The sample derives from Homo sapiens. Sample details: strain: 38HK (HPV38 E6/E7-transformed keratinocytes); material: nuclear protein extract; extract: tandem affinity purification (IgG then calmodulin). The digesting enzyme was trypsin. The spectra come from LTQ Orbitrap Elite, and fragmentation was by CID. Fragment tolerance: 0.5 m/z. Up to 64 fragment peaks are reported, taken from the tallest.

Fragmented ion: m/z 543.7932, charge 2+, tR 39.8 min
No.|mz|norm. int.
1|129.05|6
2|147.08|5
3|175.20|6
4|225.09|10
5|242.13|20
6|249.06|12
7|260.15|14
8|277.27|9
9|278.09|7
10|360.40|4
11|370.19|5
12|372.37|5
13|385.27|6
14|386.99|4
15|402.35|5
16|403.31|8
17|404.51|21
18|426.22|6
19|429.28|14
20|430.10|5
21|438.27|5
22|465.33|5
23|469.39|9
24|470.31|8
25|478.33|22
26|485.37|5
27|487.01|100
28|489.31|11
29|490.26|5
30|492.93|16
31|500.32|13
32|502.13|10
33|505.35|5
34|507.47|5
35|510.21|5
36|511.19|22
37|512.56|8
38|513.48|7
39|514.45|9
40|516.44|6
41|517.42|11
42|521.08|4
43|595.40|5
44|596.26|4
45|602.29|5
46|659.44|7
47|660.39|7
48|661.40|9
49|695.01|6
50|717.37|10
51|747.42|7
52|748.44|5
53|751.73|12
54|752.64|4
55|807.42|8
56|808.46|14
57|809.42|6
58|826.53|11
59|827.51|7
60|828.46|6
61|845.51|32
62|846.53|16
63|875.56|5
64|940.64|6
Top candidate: EEGGNLGGLIK
Posterior probability: 80%
Other possibilities: none
What each peak is:
b5+ or y5+ 487.01
y2-H2O+ 242.13
y2+ 260.15
y1-H2O+ 129.05
y1+ 147.08